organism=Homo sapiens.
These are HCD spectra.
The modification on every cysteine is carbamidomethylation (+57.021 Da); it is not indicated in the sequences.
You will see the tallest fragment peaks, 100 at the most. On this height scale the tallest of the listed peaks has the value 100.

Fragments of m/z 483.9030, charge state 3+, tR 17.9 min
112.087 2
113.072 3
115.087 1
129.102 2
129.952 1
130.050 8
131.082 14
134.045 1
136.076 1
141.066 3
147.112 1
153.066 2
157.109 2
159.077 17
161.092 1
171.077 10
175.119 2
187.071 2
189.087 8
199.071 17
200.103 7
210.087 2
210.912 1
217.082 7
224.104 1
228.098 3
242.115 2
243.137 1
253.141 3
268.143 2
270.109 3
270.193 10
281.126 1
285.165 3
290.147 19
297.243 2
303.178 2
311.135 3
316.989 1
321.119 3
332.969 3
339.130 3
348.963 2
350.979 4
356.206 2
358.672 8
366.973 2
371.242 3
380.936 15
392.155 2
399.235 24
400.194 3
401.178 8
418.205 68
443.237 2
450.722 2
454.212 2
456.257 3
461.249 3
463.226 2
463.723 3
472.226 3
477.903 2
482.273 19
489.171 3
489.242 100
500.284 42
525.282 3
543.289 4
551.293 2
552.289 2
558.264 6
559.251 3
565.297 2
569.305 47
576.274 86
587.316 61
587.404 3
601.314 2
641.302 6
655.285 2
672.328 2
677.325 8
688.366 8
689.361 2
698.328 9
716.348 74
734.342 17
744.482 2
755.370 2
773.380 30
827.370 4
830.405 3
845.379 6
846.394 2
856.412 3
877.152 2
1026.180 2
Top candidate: RLETSEGTSAQRD (confidence 0.99)
Modified residues: none | Formula: C56H96N20O25 | Calculated monoisotopic mass: 1448.6855 Da | Bond coverage: 11 of 12
Interpreted peaks: 134.045 (y1), 290.147 (y2), 418.205 (y3), 489.242 (y4), 576.274 (y5), 677.325 (y6), 734.342 (y7), 270.193 (b2), 399.235 (b3), 500.284 (b4), 587.316 (b5), 773.380 (b7), 400.194 (y3-H2O), 401.178 (y3-NH3), 558.264 (y5-H2O), 559.251 (y5-NH3), 358.672 (y7-H2O^2), 845.379 (y8-H2O), 482.273 (b4-H2O), 569.305 (b5-H2O), 755.370 (b7-H2O), 856.412 (b8-H2O), 472.226 (b9-H2O^2), 371.242 (a3), 477.903 (parent-H2O^3), 131.082 (GT-CO internal), 141.066 (GT-H2O internal), 159.077 (GT internal), 161.092 (TS-CO internal), 171.077 (TS-H2O internal), 187.071 (EG internal), 189.087 (TS internal), 199.071 (SE-H2O internal), 200.103 (AQ internal), 217.082 (SE internal), 285.165 (QR internal), 356.206 (AQR internal), 443.237 (SAQR internal), 112.087 (R-NH3 immonium)